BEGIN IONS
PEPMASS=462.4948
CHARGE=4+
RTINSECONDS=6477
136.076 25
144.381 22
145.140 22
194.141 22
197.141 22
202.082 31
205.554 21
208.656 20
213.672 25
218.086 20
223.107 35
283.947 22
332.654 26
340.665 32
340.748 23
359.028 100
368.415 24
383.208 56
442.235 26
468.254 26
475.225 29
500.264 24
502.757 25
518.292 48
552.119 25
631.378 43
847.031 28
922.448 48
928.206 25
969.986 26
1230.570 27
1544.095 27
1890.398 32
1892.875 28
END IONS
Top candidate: RGHTNNLEFFLSNIGK
Reliability: 90%
Modified residues: none
Elemental formula: C82H127N25O24
Calculated monoisotopic mass: 1845.9486 Da
Bonds covered: 4 of 15
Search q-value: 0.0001
Taxon: Sparus aurata
Annotation:
y5 518.292
y6 631.378
b6^2+ 340.665
b8 922.448

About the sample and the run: The analysed material came from Sparus aurata. Peptides were generated by digestion with trypsin. For these measurements the instrument was Q Exactive.